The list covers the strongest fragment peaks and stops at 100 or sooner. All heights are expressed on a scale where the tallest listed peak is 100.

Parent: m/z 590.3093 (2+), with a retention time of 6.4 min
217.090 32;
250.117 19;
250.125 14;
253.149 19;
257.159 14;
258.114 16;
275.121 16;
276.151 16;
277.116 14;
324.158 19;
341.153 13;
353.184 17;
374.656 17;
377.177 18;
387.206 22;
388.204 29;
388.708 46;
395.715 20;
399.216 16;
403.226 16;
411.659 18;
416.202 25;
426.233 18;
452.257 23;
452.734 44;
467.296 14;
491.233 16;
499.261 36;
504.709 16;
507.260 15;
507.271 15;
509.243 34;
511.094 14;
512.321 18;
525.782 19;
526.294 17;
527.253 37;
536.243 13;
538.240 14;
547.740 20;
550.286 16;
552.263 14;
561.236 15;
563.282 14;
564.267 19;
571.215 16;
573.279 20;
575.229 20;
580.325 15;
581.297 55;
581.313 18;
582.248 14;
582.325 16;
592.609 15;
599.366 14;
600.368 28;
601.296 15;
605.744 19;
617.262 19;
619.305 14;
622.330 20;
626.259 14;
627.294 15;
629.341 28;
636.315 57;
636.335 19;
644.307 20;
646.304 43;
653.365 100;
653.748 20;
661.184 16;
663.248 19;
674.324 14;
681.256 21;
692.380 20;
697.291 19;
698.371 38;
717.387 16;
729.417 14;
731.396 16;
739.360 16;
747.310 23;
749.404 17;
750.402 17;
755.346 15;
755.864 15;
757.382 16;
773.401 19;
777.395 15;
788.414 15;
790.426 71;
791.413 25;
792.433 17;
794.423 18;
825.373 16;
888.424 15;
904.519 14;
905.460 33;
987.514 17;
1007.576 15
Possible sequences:
- EFLHHLQQK	99%
Elemental formula: C54H82N16O14 | Calculated monoisotopic mass: 1178.6196 Da | Error: -13.2 ppm | Share of listed intensity explained: 30% | Bonds covered: 6 of 8 | Neutral mass: 1178.604 Da | Order not shown by the fragments: H5-L6, Q8-K9
Fragment assignments: 403.226 y3 | 653.365 y5 | 790.426 y6 | 395.715 y6²⁺ | 452.257 y7²⁺ | 525.782 y8²⁺ | 277.116 b2 | 527.253 b4 | 777.395 b6 | 905.460 b7 | 257.159 y2-H2O | 636.335 y5-NH3 | 773.401 y6-NH3 | 387.206 y6-NH3²⁺ | 509.243 b4-H2O | 646.304 b5-H2O | 888.424 b7-NH3 | 499.261 a4 | 749.404 a6 | 581.313 parent-H2O²⁺ | 388.204 internal LHH | 507.260 internal HLQQ

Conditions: Conditions of this sample: organism: Macaca fascicularis; material: sperm. The peptides come from proteins digested with trypsin. Data were collected on timsTOF Pro.